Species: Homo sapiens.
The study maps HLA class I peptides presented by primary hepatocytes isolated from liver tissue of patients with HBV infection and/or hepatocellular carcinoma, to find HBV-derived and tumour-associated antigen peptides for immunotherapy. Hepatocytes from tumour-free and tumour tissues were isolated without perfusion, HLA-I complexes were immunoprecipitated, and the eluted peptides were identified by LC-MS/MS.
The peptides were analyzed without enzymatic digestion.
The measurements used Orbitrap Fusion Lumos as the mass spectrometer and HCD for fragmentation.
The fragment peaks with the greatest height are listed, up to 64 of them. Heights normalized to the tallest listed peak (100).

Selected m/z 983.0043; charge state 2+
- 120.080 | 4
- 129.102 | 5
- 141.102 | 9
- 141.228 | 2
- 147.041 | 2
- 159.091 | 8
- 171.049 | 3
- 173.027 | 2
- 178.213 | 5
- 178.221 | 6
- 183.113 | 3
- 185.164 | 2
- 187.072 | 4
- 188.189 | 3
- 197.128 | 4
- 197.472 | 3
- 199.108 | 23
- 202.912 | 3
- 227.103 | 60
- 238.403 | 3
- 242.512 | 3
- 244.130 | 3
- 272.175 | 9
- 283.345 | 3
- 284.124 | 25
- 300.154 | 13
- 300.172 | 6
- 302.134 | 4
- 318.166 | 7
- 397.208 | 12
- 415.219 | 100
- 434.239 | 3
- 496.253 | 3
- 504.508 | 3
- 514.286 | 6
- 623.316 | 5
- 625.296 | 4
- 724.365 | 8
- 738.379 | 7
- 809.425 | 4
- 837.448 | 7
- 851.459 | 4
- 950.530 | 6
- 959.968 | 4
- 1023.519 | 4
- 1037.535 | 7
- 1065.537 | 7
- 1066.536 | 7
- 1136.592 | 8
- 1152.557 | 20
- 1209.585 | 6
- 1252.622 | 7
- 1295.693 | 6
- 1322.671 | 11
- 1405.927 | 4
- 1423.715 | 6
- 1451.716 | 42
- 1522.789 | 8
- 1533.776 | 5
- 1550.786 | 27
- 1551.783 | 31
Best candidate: LWDGELLTHSGLEVPEGL
Confidence in the match: confident
Modifications: none
Monoisotopic mass: 1963.9891 Da
Precursor error: +2.5 ppm
Matched intensity: 75%
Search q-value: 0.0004
Protein's organism: Homo sapiens
Observed mass: 1963.994 Da
Order not shown by the fragments: L1-W2, D3-T8, E16-L18
Assigned peaks:
immonium W 159.091
GE internal 187.072
VP internal 197.128
PE-CO internal 199.108
PE internal 227.103
a2 272.175
PEG internal 284.124
y3-H2O 300.154
b2 300.172
y3 318.166
y4-H2O 397.208
y4 415.219
y5 514.286
y14-H2O²⁺ 738.379
b7-H2O 809.425
y10 1037.535
b9 1065.537
b9 13C 1066.536
b10 1152.557
b11 1209.585
b12 1322.671
a13 1423.715
b13 1451.716
a14 1522.789
b14 1550.786
b14 13C 1551.783